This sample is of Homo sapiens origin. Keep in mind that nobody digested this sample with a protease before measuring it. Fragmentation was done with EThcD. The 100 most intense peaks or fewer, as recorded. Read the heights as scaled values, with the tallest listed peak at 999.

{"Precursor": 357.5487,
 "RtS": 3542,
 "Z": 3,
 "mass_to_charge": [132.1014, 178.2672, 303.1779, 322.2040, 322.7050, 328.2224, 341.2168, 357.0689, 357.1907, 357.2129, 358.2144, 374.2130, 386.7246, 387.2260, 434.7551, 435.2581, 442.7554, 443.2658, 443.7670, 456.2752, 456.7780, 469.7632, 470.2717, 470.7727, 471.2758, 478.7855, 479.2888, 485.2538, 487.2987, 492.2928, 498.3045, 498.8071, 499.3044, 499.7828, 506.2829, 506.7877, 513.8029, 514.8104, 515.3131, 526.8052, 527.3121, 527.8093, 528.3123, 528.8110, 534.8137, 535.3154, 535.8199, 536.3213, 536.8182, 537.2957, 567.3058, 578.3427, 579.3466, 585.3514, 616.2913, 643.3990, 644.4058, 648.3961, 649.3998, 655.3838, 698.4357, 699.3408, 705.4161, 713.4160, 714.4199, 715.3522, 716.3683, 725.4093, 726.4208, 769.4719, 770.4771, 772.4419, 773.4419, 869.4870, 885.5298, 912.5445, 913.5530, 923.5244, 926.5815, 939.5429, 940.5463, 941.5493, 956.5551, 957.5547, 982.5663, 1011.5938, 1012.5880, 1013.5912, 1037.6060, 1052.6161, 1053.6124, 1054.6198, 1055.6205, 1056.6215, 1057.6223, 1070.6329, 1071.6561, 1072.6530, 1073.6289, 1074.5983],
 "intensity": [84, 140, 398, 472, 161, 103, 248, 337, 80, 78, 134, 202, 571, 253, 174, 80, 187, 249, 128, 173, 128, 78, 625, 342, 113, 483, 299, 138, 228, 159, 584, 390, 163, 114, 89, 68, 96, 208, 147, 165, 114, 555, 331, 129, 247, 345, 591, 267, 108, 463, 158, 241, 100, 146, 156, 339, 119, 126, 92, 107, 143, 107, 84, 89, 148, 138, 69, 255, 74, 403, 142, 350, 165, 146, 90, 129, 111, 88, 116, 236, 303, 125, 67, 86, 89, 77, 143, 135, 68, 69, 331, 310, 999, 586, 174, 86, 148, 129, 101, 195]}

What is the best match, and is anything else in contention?
ERALRELAL, probability 99%

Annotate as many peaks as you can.
b4 at 470.2717; precursor++ at 535.8199; c6++ at 386.7246; c8++ at 478.7855; c5++ at 322.2040; z7 at 769.4719; c2 at 303.1779; c6 at 772.4419; c5 at 643.3990; c8++ isotope at 479.2888; precursor++ isotope at 536.3213; c6++ isotope at 387.2260; c7++ at 443.2658; b8 at 939.5429; c4 at 487.2987; c3 at 374.2130; b7++ at 434.7551; c6 isotope at 773.4419; c5++ isotope at 322.7050; z5 at 585.3514; z6 at 698.4357; z7+H at 770.4771; c7++ isotope at 443.7670; c5 isotope at 644.4058; z8+H at 926.5815; b4 isotope at 471.2758; precursor++ 2nd isotope at 536.8182; c7 at 885.5298; precursor at 1070.6329; y1 at 132.1014; b7++ isotope at 435.2581; c8 at 956.5551